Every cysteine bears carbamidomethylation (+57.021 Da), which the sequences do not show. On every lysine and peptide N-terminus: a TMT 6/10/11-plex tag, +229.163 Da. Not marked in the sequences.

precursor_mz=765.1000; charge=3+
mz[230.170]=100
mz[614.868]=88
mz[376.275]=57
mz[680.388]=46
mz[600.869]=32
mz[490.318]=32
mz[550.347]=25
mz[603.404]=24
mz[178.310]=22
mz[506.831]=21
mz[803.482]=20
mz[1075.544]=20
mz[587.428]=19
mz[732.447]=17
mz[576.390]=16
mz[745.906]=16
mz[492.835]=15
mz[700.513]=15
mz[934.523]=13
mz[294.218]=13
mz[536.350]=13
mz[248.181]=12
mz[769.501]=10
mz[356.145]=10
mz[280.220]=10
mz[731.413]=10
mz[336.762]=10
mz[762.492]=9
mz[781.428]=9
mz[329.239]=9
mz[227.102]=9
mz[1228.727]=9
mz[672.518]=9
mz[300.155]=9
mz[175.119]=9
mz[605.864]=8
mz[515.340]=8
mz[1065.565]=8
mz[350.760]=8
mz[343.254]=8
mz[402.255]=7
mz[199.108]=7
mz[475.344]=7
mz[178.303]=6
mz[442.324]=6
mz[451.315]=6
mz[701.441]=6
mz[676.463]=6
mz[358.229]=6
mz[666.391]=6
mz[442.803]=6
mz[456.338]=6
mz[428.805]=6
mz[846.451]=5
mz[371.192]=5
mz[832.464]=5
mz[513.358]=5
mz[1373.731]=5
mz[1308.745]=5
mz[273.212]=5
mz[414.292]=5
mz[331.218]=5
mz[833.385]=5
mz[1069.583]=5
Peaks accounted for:
m/z 230.170: tag ion
m/z 294.218: b1++
m/z 350.760: b2++
m/z 376.275: y1+
m/z 442.803: b4++
m/z 490.318: y2+
m/z 506.831: b5++
m/z 550.347: b6++
m/z 587.428: b1+
m/z 603.404: y3+
m/z 605.864: b7-H2O++
m/z 614.868: b7++
m/z 672.518: a2+
m/z 680.388: b8++
m/z 700.513: b2+
m/z 732.447: y4+
m/z 745.906: b9++
m/z 781.428: b10++
m/z 803.482: y5+
m/z 934.523: y6+
m/z 1065.565: y7+
m/z 1228.727: b7+
Likeliest peptide: KLPSQSEMMAEINK (99%)
Modified residues: only the fixed ones
Chemical formula: C91[13C]12H176N21[15N]3O29S2
Calculated monoisotopic mass: 2292.2790 Da
Bond coverage: 12 of 13
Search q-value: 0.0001
Precursor neutral mass: 2292.278 Da

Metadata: Sample source (organism): Mus musculus. Digestion was done with trypsin. The spectra come from Orbitrap Fusion Lumos, and fragmentation was by HCD.